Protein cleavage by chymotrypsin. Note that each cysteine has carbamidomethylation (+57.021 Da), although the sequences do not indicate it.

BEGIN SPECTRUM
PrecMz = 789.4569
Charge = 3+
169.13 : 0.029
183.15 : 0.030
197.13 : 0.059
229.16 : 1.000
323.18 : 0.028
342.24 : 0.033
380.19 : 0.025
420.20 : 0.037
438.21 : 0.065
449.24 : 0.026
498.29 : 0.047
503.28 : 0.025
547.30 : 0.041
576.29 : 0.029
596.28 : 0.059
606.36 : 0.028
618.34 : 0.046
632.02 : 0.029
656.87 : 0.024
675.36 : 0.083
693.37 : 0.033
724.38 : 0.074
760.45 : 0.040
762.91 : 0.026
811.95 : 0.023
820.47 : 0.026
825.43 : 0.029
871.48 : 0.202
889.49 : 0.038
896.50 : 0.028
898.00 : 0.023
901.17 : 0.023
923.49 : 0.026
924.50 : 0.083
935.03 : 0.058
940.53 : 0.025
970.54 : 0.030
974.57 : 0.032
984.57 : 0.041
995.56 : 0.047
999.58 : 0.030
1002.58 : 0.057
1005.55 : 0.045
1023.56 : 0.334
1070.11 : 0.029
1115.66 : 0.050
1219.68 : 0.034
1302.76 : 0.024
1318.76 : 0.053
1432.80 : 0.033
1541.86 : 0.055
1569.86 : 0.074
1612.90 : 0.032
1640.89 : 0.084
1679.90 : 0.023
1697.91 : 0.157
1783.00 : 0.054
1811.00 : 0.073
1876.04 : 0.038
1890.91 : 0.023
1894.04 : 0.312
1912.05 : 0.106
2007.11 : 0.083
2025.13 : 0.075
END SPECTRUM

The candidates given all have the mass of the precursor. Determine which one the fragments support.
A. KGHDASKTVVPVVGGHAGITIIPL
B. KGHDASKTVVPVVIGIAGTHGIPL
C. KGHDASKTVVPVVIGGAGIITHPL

A - KGHDASKTVVPVVGGHAGITIIPL.

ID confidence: 99%
Identified fragments: 229.16 = y2, 1023.56 = b10, 1894.04 = b20-H2O, 1697.91 = b18, 1912.05 = b20, 1640.89 = b17, 924.50 = b9, 2007.11 = b21-H2O, 2025.13 = b21, 1569.86 = b16, 724.38 = b7, 1811.00 = b19, 438.21 = b4, 197.13 = int. VP, 596.28 = b6, 1541.86 = a16, 1783.00 = a19, 1318.76 = b13, 995.56 = a10, 1005.55 = b10-H2O, 547.30 = int. PVVGGH, 420.20 = b4-H2O, 1219.68 = b12, 342.24 = y3, 1432.80 = b15, 1612.90 = a17, 169.13 = int. VP-CO, 825.43 = b8, 896.50 = a9, 323.18 = b3, 503.28 = b10-H2O²⁺, 811.95 = b17-H2O²⁺, 1679.90 = b18-H2O